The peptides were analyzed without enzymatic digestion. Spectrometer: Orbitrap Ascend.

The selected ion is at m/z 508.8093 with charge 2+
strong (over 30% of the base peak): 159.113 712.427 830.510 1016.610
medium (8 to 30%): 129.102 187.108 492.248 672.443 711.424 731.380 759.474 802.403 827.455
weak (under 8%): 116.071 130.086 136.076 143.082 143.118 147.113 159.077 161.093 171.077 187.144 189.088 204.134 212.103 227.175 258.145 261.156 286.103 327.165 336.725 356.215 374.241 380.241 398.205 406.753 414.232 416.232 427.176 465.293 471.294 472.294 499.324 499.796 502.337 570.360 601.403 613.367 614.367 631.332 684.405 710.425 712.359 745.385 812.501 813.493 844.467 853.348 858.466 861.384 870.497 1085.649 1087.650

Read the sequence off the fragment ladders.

Precursor m/z 508.8093 at 2+ works out to 1015.604 Da neutral mass.

y ions read from the C-terminal end; the starting point is water plus a proton (19.018):
y1 147.113: +128.095 = K
y2 261.156: +114.043 = N
y3 374.241: +113.085 = L/I
y4 502.337: +128.096 = K
y5 601.403: +99.066 = V
y6 672.443: +71.040 = A
y7 759.474: +87.031 = S
y8 830.510: +71.036 = A
End of the y ladder to MH+: 186.10 = a gap, perhaps S + V

Start at 1.007 (a proton) and follow the b series from the N-terminus:
b2 187.108: +186.101 = a gap, perhaps S + V
b3 258.145: +71.037 = A
b 870.497: +612.352 = a gap of unknown composition
Step from the last b ion to MH+ less water: 128.10 = K

Result: <gap 186.101>ASAVKLNK, incomplete where a mass is shown. Any L could be I.

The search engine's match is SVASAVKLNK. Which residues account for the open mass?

186.101 Da is SV, whose residues add up to 186.100.
Total: 1015.603 Da calculated, 1015.604 Da from the precursor.

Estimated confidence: high, 99%
Assignments: 830.51: y8 | 1016.61: p | 159.11: a2 | 759.47: y7 | 187.11: b2 | 129.10: y1-H2O | 672.44: y6 | 601.40: y5 | 258.15: b3 | 502.34: y4 | 130.09: y1-NH3 | 374.24: y3 | 406.75: y8-H2O++ | 380.24: y7++ | 147.11: y1 | 870.50: b9 | 398.21: b5-H2O | 261.16: y2 | 336.73: y6++ | 159.08: internal AS | 812.50: y8-H2O | 327.17: b4-H2O | 465.29: y9++